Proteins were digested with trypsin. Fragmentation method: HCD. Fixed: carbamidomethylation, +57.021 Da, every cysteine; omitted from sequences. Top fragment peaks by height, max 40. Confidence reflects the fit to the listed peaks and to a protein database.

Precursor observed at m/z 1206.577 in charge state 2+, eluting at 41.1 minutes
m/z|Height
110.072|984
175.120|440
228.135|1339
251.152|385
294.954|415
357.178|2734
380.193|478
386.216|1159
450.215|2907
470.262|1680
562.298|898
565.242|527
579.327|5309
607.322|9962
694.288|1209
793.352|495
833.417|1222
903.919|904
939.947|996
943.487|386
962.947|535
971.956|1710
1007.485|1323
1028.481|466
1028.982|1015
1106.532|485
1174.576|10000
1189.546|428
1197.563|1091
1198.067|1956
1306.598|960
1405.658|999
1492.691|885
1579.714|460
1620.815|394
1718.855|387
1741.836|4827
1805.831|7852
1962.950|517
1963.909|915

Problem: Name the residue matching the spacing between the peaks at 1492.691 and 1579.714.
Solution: It works out to 87.023, which fits serine (S) (residue mass 87.032).

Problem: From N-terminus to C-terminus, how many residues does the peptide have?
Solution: 21 amino acid residues.

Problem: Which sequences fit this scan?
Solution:
* VQELHPESGEEAVTLVEDM[Oxidation]QR	secure

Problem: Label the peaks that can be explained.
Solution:
* 175.120 = y1
* 450.215 = y3
* 565.242 = y4
* 694.288 = y5
* 793.352 = y6
* 1007.485 = y8
* 1492.691 = y13
* 1579.714 = y14
* 1805.831 = y16
* 971.956 = y17 2+
* 1028.481 = y18 2+
* 228.135 = b2
* 357.178 = b3
* 470.262 = b4
* 607.322 = b5
* 833.417 = b7
* 1306.598 = b12
* 1405.658 = b13
* 1718.855 = b16
* 1962.950 = b18
* 386.216 = y3-CH4SO
* 943.487 = y8-CH4SO
* 1741.836 = y16-CH4SO
* 939.947 = y17-CH4SO 2+
* 962.947 = y17-H2O 2+
* 579.327 = a5
* 1174.576 = precursor-CH4SO 2+
* 1197.563 = precursor-H2O 2+
* 1198.067 = precursor-NH3 2+
* 251.152 = int(LH)
* 380.193 = int(ELH)
* 110.072 = imm. H
* 1028.982 = y18 2+ M+1

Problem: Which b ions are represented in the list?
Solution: b2, b3, b4, b5, b7, b12, b13, b16 and b18.

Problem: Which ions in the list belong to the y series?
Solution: y1, y3, y4, y5, y6, y8, y13, y14, y16, y17 and y18.

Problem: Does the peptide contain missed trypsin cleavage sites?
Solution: None.

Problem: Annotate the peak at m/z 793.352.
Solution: m/z 793.352, ion y6, the last 6 residues (VEDMQR), charge 1+.